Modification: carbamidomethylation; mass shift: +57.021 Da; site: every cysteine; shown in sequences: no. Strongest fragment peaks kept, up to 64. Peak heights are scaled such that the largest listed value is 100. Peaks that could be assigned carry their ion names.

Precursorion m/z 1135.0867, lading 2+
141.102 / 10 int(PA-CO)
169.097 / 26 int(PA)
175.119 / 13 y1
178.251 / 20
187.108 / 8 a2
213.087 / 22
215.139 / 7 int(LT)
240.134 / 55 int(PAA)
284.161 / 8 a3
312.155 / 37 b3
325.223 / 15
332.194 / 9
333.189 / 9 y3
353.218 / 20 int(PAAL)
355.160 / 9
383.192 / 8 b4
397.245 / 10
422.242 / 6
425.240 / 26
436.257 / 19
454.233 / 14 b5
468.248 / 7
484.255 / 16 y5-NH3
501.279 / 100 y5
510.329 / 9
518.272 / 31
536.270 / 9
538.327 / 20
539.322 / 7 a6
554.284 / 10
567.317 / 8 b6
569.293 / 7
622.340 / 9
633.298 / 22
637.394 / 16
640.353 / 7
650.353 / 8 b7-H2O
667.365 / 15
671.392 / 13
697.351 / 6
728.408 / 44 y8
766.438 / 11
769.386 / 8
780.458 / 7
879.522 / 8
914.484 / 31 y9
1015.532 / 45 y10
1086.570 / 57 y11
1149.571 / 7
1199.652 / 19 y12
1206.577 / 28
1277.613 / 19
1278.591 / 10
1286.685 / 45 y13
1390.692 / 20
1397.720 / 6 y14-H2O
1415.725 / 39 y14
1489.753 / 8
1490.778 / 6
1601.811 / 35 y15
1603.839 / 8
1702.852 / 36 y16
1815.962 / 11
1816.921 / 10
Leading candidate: DVPAALTWESLATWGGIPAGTR
Confidence: firm, 98%
Mods: none
Elemental formula: C103H157N27O31
Theoretical neutral mass: 2268.1539 Da
Mass error: +2.2 ppm
Backbone bonds with an ion: 15 of 21
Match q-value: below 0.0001
Protein: Methionine--tRNA ligase (metG, Q2RMF2)
Residues: 478-499
Taxon: Moorella thermoacetica
Observed mass: 2268.159 Da
Order not shown by the fragments: D1-P3, G15-I17, P18-A19, G20-T21

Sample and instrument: Species sampled: Moorella thermoacetica ATCC 39073. Sample conditions: strain: ATCC 39073. Protein digestion was performed with trypsin. Acquisition details: instrument Orbitrap Fusion Lumos, fragmentation HCD.